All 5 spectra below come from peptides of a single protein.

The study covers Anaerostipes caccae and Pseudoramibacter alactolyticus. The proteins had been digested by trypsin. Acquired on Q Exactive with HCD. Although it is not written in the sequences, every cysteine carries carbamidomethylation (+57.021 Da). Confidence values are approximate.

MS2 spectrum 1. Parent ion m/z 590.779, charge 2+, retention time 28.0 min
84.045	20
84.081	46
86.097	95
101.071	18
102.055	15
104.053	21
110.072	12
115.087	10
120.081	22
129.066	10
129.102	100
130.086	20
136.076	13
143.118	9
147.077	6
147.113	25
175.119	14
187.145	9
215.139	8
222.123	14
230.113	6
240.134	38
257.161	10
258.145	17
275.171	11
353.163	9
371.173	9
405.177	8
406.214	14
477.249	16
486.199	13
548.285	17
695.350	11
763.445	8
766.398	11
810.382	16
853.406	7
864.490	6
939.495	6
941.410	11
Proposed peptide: (-17.03)-QKMDFAAMQK
Confidence in the match: 0.99
Annotated peaks:
| m/z | ion |
|---|---|
| 147.113 | y(1) |
| 275.171 | y(2) |
| 406.214 | y(3) |
| 477.249 | y(4) |
| 548.285 | y(5) |
| 695.350 | y(6) |
| 810.382 | y(7) |
| 941.410 | y(8) |
| 240.134 | b(2) |
| 371.173 | b(3) |
| 486.199 | b(4) |
| 129.102 | y(1)-18 |
| 130.086 | y(1)-17 |
| 257.161 | y(2)-18 |
| 258.145 | y(2)-17 |
| 222.123 | b(2)-18 |
| 353.163 | b(3)-18 |
| 84.045 | a(1) |
| 405.177 | internal-DFAA |
| 84.081 | immonium K-17 |
| 101.071 | immonium Q |
| 104.053 | immonium M |
| 120.081 | immonium F |

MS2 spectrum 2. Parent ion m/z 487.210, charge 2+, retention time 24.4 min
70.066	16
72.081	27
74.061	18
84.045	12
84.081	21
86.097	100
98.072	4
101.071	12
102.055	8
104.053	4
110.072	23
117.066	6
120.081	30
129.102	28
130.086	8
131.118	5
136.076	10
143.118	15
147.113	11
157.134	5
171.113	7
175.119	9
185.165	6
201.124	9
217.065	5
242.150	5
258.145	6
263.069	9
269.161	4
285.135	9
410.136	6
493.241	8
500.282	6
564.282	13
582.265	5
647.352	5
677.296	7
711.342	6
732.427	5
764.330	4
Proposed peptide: M(+15.99)DFAAM(+15.99)QK
Confidence in the match: 0.99
Annotated peaks:
| m/z | ion |
|---|---|
| 147.113 | y(1) |
| 493.241 | y(4) |
| 564.282 | y(5) |
| 711.342 | y(6) |
| 263.069 | b(2) |
| 410.136 | b(3) |
| 129.102 | y(1)-18 |
| 130.086 | y(1)-17 |
| 258.145 | y(2)-17 |
| 500.282 | y(5)-64 |
| 647.352 | y(6)-64 |
| 84.045 | immonium Q-17 |
| 84.081 | immonium K-17 |
| 101.071 | immonium Q |
| 104.053 | immonium M |
| 120.081 | immonium F |

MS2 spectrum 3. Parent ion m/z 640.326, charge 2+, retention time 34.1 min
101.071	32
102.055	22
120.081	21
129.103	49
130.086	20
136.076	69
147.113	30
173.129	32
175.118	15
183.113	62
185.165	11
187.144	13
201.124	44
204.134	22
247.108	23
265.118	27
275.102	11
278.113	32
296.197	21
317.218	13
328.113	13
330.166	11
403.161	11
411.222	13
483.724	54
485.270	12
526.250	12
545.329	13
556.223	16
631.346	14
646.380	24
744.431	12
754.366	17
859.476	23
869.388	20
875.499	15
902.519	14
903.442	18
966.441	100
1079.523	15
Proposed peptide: VTLPDDLDTYK
Confidence in the match: 0.99
Annotated peaks:
| m/z | ion |
|---|---|
| 147.113 | y(1) |
| 411.222 | y(3) |
| 526.250 | y(4) |
| 754.366 | y(6) |
| 869.388 | y(7) |
| 966.441 | y(8) |
| 483.724 | y(8)(2+) |
| 1079.523 | y(9) |
| 201.124 | b(2) |
| 129.103 | y(1)-18 |
| 130.086 | y(1)-17 |
| 183.113 | b(2)-18 |
| 296.197 | b(3)-18 |
| 173.129 | a(2) |
| 247.108 | internal-TY-18 |
| 265.118 | internal-TY |
| 328.113 | internal-PDD |
| 330.166 | internal-LDT |
| 556.223 | internal-PDDLD |
| 136.076 | immonium Y |

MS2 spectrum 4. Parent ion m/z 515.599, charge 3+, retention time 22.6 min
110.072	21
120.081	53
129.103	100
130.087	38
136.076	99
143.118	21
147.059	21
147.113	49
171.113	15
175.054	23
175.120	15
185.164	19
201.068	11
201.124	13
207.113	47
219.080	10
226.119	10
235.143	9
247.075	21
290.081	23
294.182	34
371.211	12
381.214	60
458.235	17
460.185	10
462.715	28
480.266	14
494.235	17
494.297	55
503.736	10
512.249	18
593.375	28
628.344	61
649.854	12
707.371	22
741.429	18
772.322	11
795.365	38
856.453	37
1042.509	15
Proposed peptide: MDKKGDNYVISFK
Confidence in the match: 0.99
Annotated peaks:
| m/z | ion |
|---|---|
| 147.113 | y(1) |
| 294.182 | y(2) |
| 381.214 | y(3) |
| 494.297 | y(4) |
| 649.854 | y(11)(2+) |
| 707.371 | y(12)(2+) |
| 247.075 | b(2) |
| 129.103 | y(1)-18 |
| 130.087 | y(1)-17 |
| 772.322 | b(7)-17 |
| 219.080 | a(2) |
| 201.124 | internal-IS |
| 120.081 | immonium F |
| 136.076 | immonium Y |

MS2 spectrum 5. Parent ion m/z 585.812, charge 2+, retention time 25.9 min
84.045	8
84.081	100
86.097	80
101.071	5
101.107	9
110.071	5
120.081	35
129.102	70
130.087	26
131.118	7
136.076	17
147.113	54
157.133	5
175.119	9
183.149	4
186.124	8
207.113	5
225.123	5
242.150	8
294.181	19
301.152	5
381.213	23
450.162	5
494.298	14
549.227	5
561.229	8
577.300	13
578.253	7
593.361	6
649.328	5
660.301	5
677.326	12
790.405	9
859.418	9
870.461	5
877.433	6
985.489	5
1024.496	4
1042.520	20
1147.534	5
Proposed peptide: KGDNYVISFK
Confidence in the match: 0.99
Annotated peaks:
| m/z | ion |
|---|---|
| 147.113 | y(1) |
| 294.181 | y(2) |
| 381.213 | y(3) |
| 494.298 | y(4) |
| 593.361 | y(5) |
| 870.461 | y(7) |
| 985.489 | y(8) |
| 1042.520 | y(9) |
| 186.124 | b(2) |
| 301.152 | b(3) |
| 578.253 | b(5) |
| 677.326 | b(6) |
| 790.405 | b(7) |
| 877.433 | b(8) |
| 1024.496 | b(9) |
| 129.102 | y(1)-18 |
| 130.087 | y(1)-17 |
| 561.229 | b(5)-17 |
| 660.301 | b(6)-17 |
| 859.418 | b(8)-18 |
| 101.107 | a(1) |
| 649.328 | a(6) |
| 577.300 | precursor-17(2+) |
| 450.162 | internal-GDNY |
| 84.081 | immonium K-17 |
| 86.097 | immonium L/I |
| 120.081 | immonium F |
| 136.076 | immonium Y |

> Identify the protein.
Lipoprotein (ANACAC_00130, B0M9K7, Anaerostipes caccae).

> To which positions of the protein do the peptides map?
QKMDFAAMQK (120-129), MDFAAMQK (122-129), MDKKGDNYVISFK (150-162), KGDNYVISFK (153-162), VTLPDDLDTYK (248-258).

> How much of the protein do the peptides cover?
12% of the sequence (34 out of 274 residues).